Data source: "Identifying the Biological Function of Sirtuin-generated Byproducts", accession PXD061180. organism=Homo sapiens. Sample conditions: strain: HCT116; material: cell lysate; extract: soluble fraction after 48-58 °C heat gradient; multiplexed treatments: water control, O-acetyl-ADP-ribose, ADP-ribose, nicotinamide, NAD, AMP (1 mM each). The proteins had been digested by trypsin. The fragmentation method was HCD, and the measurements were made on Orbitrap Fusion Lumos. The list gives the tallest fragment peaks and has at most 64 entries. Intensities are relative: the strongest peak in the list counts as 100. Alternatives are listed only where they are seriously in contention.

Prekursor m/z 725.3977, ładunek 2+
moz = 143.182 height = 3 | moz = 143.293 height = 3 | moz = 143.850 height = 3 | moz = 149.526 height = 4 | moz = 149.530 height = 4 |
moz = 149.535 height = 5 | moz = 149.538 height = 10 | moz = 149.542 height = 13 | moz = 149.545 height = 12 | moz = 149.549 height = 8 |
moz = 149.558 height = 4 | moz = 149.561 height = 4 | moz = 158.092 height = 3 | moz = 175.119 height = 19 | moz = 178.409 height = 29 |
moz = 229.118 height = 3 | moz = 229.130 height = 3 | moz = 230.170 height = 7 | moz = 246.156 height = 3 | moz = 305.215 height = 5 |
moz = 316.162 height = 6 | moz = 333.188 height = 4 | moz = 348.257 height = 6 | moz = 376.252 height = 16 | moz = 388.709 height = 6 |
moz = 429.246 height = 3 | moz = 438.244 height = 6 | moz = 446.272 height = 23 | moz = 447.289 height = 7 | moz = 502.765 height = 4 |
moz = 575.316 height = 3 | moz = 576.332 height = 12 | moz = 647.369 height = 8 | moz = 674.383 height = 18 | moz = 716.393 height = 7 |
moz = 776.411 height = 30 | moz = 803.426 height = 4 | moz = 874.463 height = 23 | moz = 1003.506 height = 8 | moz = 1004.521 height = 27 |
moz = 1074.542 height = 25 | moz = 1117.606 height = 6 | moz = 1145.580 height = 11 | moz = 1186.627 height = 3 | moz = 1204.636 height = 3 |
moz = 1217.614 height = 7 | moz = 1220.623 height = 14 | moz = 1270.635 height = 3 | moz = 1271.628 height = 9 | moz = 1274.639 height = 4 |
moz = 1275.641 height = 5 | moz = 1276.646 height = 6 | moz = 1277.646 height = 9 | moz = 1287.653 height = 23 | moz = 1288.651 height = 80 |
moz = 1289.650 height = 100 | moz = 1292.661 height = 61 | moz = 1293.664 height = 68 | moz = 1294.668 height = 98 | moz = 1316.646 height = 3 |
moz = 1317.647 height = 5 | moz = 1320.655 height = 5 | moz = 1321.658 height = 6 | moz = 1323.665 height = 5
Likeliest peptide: [TMTpro]-AAEAEVELSAR 0.99
Modified residues: a TMTpro tag on the N-terminus
Formula: C55[13C]7H105N15[15N]2O22
Mass error: +0.9 ppm
Intensity explained: 29%
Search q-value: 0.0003
Assigned peaks:
776.411 → b5
1004.521 → b7
1074.542 → y10
874.463 → y8
446.272 → y4
175.119 → y1
674.383 → y6
376.252 → b1
576.332 → b3
647.369 → b4
1003.506 → y9
447.289 → b2
716.393 → precursor-18^2+
1117.606 → b8
316.162 → y3-17
348.257 → a1
305.215 → whole tag
333.188 → y3
803.426 → y7
1204.636 → b9
575.316 → y5
229.130 → y2-17
1186.627 → b9-18
246.156 → y2
158.092 → y1-17
429.246 → y4-17